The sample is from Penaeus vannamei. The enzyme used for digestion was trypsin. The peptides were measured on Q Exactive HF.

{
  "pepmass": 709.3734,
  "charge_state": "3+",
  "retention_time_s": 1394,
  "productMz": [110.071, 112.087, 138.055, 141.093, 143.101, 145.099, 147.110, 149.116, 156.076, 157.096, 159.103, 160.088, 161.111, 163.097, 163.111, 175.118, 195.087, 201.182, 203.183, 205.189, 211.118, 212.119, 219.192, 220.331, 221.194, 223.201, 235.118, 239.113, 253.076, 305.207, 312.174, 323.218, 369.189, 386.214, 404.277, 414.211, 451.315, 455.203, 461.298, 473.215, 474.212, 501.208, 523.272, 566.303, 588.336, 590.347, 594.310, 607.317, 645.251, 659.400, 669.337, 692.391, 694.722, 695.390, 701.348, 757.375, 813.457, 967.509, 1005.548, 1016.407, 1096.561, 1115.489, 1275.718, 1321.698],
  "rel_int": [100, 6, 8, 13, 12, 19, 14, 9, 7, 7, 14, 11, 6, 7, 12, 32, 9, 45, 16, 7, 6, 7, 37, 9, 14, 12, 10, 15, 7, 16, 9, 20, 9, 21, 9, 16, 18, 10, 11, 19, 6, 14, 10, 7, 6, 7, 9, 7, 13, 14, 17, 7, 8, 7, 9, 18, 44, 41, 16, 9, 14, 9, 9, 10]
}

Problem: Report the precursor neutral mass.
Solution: With 1.00728 as the proton mass, (m/z − 1.00728) × 3 = 2125.098 Da.

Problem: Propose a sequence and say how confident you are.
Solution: FDTHPK(+304.21)EPIYAHPNR (prob. 0.99)

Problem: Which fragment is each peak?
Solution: {"y(1) +R": 175.118, "y(3) +PN": 386.214, "y(4) +H": 523.272, "y(5) +A": 594.310, "y(6) +Y": 757.375, "y(8) +PI": 967.509, "y(9) +E": 1096.561, "y(11)²⁺ +PK(+304.21)": 813.457, "b(4)": 501.208, "y(3)-NH3": 369.189, "a(4)": 473.215, "PK(+304.21)E internal": 659.400, "H immonium": 110.071, "R-NH3 immonium": 112.087}

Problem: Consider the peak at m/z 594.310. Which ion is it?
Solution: Peak m/z 594.310 -> y(5): the last 5 residues (AHPNR), charge 1+.

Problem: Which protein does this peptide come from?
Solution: Uncharacterized protein (C7M84_007777, A0A3R7P2P3), residues 238 to 252.

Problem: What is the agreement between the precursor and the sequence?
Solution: -1.3 ppm, based on a calculated m/z of 709.3743.

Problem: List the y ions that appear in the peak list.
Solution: y1, y3, y4, y5, y6, y8, y9 and y11.